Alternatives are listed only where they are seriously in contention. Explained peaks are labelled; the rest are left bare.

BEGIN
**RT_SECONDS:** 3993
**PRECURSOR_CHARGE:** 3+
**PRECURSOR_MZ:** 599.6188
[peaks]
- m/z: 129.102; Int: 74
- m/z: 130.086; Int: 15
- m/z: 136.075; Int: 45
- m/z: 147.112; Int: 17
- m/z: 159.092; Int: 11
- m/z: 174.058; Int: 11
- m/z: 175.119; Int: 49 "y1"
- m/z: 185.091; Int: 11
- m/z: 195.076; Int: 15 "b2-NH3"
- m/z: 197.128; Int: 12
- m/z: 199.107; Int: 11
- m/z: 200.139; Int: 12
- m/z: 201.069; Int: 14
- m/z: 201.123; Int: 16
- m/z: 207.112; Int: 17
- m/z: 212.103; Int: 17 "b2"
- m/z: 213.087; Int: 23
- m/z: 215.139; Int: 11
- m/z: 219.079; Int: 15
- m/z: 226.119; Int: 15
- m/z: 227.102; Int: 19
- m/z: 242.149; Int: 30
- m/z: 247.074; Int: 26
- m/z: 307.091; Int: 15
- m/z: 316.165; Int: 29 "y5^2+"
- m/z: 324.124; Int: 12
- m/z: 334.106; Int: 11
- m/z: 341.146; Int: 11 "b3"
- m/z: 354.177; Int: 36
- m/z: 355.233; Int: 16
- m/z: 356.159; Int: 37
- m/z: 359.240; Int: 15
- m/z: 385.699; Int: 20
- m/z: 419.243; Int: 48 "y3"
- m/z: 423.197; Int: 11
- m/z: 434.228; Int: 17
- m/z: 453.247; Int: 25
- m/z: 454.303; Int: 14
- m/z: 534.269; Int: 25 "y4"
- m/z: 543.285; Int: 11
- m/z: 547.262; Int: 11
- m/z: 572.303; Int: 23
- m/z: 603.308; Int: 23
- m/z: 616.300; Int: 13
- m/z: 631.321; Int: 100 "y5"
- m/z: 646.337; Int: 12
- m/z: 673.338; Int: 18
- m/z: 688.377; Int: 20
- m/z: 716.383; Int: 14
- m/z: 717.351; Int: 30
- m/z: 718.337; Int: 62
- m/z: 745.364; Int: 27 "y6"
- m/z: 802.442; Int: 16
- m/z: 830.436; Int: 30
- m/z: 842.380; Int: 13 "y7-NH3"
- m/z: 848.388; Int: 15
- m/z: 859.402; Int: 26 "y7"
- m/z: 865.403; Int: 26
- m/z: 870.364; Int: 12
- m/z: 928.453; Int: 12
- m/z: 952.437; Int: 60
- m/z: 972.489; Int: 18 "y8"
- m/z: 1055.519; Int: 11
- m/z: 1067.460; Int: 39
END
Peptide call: NPEISHM[Oxidation]LNNPDIMR
Conf.: 99%
Theoretical neutral mass: 1795.8345 Da
Precursor error: +0.0 ppm
Backbone bonds with an ion: 9 of 14
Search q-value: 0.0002
Protein: Ubiquilin-1 (Ubqln1, Q8R317)
Residues: 213-227
Protein's organism: Mus musculus
Neutral mass: 1795.835 Da

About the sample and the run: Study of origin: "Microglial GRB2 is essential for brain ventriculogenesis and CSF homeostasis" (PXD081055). The sample was sourced from Mus musculus. Conditions of this sample: material: whole brain; genotype: wild type (Grb2 fl/fl control). Peptides were generated by digestion with trypsin. Instrument: Q Exactive Plus (fragmentation by HCD).